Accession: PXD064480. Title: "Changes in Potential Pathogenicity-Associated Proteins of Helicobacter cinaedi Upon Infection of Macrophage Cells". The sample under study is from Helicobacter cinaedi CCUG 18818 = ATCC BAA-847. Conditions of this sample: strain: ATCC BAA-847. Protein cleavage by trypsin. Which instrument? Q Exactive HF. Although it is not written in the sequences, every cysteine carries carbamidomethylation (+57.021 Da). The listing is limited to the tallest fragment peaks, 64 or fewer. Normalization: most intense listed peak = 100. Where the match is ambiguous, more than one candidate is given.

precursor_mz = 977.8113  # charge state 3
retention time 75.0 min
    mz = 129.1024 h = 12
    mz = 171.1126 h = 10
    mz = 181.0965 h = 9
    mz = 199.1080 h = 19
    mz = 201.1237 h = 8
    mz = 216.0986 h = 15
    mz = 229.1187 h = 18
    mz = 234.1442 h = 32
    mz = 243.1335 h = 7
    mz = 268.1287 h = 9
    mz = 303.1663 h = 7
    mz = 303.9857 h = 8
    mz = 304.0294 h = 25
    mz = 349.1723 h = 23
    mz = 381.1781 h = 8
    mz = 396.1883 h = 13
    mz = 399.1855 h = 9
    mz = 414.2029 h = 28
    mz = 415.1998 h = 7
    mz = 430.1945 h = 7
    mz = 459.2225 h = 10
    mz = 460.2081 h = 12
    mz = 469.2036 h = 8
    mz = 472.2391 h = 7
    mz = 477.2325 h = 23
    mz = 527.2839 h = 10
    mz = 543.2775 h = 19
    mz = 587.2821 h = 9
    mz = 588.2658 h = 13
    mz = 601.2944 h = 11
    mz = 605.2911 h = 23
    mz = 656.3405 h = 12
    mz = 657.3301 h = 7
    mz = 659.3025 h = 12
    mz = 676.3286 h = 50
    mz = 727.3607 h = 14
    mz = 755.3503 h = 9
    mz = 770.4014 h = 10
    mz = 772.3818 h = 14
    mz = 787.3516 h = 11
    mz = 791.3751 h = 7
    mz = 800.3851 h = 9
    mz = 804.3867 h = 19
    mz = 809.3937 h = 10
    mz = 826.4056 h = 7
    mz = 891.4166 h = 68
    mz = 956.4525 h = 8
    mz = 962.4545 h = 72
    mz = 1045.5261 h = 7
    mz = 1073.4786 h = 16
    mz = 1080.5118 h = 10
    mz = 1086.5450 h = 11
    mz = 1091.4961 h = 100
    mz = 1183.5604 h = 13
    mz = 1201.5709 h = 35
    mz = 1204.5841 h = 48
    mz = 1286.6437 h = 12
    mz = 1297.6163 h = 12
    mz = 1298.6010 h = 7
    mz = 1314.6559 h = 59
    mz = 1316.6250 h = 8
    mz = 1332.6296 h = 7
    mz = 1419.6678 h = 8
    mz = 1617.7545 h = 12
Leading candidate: LDSTQNLADKDLPTSQIEASQAQQDSK - confident, 99%
PTMs: none; Elemental formula: C120H199N35O50; Theoretical neutral mass: 2930.4105 Da; Species: Helicobacter cinaedi; Stretches of unproven order: L1-D2, S3-N6, A8-K10, P13-T14, S26-K27
Labelled peaks:
    mz = 129.1024 h = 12 ion = y1-H2O
    mz = 171.1126 h = 10 ion = int(PT-CO)
    mz = 181.0965 h = 9 ion = int(PT-H2O)
    mz = 199.1080 h = 19 ion = int(PT)
    mz = 201.1237 h = 8 ion = a2
    mz = 216.0986 h = 15 ion = int(SQ)
    mz = 229.1187 h = 18 ion = b2
    mz = 234.1442 h = 32 ion = y2
    mz = 243.1335 h = 7 ion = int(IE)
    mz = 268.1287 h = 9 ion = none
    mz = 303.1663 h = 7 ion = none
    mz = 303.9857 h = 8 ion = none
    mz = 304.0294 h = 25 ion = none
    mz = 349.1723 h = 23 ion = y3
    mz = 381.1781 h = 8 ion = none
    mz = 396.1883 h = 13 ion = none
    mz = 399.1855 h = 9 ion = b4-H2O
    mz = 414.2029 h = 28 ion = none
    mz = 415.1998 h = 7 ion = none
    mz = 430.1945 h = 7 ion = int(ADKD)
    mz = 459.2225 h = 10 ion = y4-H2O
    mz = 460.2081 h = 12 ion = y4-NH3
    mz = 469.2036 h = 8 ion = none
    mz = 472.2391 h = 7 ion = int(DKDL)
    mz = 477.2325 h = 23 ion = y4
    mz = 527.2839 h = 10 ion = int(PTSQI)
    mz = 543.2775 h = 19 ion = none
    mz = 587.2821 h = 9 ion = y5-H2O
    mz = 588.2658 h = 13 ion = y5-NH3
    mz = 601.2944 h = 11 ion = b11++
    mz = 605.2911 h = 23 ion = y5
    mz = 656.3405 h = 12 ion = none
    mz = 657.3301 h = 7 ion = none
    mz = 659.3025 h = 12 ion = b6
    mz = 676.3286 h = 50 ion = y6
    mz = 727.3607 h = 14 ion = none
    mz = 755.3503 h = 9 ion = b7-NH3
    mz = 770.4014 h = 10 ion = none
    mz = 772.3818 h = 14 ion = b7
    mz = 787.3516 h = 11 ion = y7-NH3
    mz = 791.3751 h = 7 ion = none
    mz = 800.3851 h = 9 ion = none
    mz = 804.3867 h = 19 ion = y7
    mz = 809.3937 h = 10 ion = y15++
    mz = 826.4056 h = 7 ion = b8-NH3
    mz = 891.4166 h = 68 ion = y8
    mz = 956.4525 h = 8 ion = none
    mz = 962.4545 h = 72 ion = y9
    mz = 1045.5261 h = 7 ion = none
    mz = 1073.4786 h = 16 ion = y10-H2O
    mz = 1080.5118 h = 10 ion = y20++
    mz = 1086.5450 h = 11 ion = b10
    mz = 1091.4961 h = 100 ion = y10
    mz = 1183.5604 h = 13 ion = b11-H2O
    mz = 1201.5709 h = 35 ion = b11
    mz = 1204.5841 h = 48 ion = y11
    mz = 1286.6437 h = 12 ion = none
    mz = 1297.6163 h = 12 ion = b12-NH3
    mz = 1298.6010 h = 7 ion = none
    mz = 1314.6559 h = 59 ion = b12
    mz = 1316.6250 h = 8 ion = none
    mz = 1332.6296 h = 7 ion = y12
    mz = 1419.6678 h = 8 ion = y13
    mz = 1617.7545 h = 12 ion = y15